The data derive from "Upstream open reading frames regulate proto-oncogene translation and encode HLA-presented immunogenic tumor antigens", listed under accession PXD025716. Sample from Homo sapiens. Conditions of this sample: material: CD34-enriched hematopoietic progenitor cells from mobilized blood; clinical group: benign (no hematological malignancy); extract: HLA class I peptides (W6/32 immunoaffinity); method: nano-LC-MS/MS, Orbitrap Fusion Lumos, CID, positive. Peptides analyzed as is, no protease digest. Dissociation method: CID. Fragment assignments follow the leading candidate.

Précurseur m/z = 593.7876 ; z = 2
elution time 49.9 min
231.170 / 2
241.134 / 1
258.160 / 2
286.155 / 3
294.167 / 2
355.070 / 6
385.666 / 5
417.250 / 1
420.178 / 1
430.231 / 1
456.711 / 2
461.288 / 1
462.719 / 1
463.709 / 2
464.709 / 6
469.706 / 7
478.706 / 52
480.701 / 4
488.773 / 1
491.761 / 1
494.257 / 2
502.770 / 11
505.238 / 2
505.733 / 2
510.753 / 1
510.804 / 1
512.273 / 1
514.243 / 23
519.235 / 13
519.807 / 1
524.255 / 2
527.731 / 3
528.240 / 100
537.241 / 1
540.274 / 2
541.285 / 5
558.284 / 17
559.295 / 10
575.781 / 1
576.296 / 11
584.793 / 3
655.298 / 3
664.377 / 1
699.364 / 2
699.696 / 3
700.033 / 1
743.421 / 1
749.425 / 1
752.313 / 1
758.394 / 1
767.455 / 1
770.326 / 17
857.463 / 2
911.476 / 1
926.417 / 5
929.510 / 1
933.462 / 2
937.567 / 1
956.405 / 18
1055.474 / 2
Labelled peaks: y2 = 231.170; y3 = 417.250; b2 = 294.167; b4 = 524.255; b5 = 655.298; b6 = 770.326; b6++ = 385.666; b7 = 956.405; b7++ = 478.706; b8 = 1055.474; b8++ = 528.240; b6-H2O = 752.313; b7-H2O++ = 469.706; b8-H2O++ = 519.235; int. WV-CO = 258.160; int. WV = 286.155
Assignment: HRTEMDWVL
How sure: 0.99
Close rivals: none in contention
PTMs: none
Theoretical neutral mass: 1185.5601 Da
Mass error: +0.5 ppm
Bonds covered: 6 of 8
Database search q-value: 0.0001
Protein: Heterogeneous nuclear ribonucleoprotein F (HNRNPF, P52597)
Residues: 89-97